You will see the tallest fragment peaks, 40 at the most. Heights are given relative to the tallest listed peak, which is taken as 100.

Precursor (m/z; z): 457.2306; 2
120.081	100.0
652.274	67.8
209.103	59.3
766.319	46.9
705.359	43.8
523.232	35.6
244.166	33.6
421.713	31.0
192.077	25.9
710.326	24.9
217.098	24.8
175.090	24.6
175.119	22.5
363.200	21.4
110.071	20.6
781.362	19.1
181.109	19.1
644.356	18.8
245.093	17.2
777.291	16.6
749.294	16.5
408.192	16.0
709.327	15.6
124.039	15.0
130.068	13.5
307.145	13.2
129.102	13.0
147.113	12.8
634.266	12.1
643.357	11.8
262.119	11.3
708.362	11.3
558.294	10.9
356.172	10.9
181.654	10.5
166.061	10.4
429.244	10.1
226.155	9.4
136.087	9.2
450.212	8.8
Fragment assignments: 147.113 y1 +K, 244.166 y2 +P, 429.244 y4 +AN, 558.294 y5 +E, 705.359 y6 +F, 421.713 y7++ +H, 209.103 b2 +AH, 356.172 b3 +F, 129.102 y1-H2O, 226.155 y2-H2O, 181.109 a2, 110.071 Imm-H, 120.081 Imm-F
Best candidate: AHFEANPK
P(correct): 99%
Competing matches: none
Chemical formula: C41H60N12O12; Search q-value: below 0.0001; Protein's organism: Mycobacterium tuberculosis
Another precursor seems to contribute: FNEC(+57.02)STR (2+, m/z 457.20): 175.119 y1, 262.119 b2, 363.200 y3, 523.232 y4, 652.274 y5, 766.319 y6

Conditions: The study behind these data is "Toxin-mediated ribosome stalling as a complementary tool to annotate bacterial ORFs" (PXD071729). Taxon: Mycobacterium tuberculosis H37Rv. Cultures induced with anhydrotetracycline 36 h, labelled with azidohomoalanine 12 h; newly synthesized proteins captured on alkyne click-chemistry resin, on-column trypsin digestion; label-free LC-MS/MS on Orbitrap Eclipse. Proteolysis: trypsin. For these measurements the instrument was Orbitrap Eclipse.